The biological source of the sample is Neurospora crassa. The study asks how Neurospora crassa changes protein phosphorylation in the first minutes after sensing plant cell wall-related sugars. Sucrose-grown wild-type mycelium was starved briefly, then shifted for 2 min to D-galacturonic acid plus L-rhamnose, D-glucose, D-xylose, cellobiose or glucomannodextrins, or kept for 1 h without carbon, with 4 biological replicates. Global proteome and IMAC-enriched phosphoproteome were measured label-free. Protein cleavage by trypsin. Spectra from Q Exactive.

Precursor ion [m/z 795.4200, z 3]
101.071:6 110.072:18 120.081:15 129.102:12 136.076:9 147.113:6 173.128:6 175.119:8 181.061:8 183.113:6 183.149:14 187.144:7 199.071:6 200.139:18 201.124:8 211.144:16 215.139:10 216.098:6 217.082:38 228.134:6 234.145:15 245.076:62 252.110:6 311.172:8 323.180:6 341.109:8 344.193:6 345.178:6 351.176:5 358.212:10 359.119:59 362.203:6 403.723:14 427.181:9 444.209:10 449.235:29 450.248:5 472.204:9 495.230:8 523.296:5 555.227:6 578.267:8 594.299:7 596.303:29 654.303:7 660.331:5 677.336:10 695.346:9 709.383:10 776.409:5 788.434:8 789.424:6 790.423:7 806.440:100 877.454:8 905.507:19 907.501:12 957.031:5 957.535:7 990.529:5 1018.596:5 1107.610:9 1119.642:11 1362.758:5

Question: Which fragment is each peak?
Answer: 101.071 = immonium Q; 110.072 = immonium H; 120.081 = immonium F; 129.102 = y1-H2O; 147.113 = y1; 173.128 = int TV-CO; 183.113 = int TV-H2O; 183.149 = int PL-CO; 187.144 = int IT-CO; 200.139 = int NI-CO; 201.124 = int TV; 211.144 = int PL; 215.139 = int IT; 216.098 = int SQ; 217.082 = a2; 228.134 = int NI; 234.145 = y2; 245.076 = b2; 252.110 = int GGH; 341.109 = b3-H2O; 344.193 = y3-H2O; 345.178 = y3-NH3; 351.176 = int VGGH; 358.212 = int PLF; 359.119 = b3; 362.203 = y3; 403.723 = y7^2; 444.209 = a4; 449.235 = y4; 472.204 = b4; 596.303 = y5; 654.303 = b6-H2O; 660.331 = int PLFSQS; 709.383 = y6; 788.434 = y7-H2O; 789.424 = p-H2O^3; 806.440 = y7; 905.507 = y8; 957.031 = y19^2; 957.535 = y19^2 13C; 1018.596 = y9; 1119.642 = y10; 1362.758 = y13

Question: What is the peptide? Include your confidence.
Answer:
1. DENITVVGGHSGVTIVPLFSQSK (99%)

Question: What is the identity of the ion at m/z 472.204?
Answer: Peak m/z 472.204 -> b4: the first 4 residues (DENI), charge 1+.

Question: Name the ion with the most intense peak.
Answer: The ion at m/z 806.440 is y7, corresponding to the last 7 residues (PLFSQSK), charge 1+.

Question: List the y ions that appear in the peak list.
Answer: y1, y2, y3, y4, y5, y6, y7, y8, y9, y10, y13 and y19.

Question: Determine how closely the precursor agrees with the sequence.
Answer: Against the calculated m/z of 795.4201, the error is -0.1 ppm.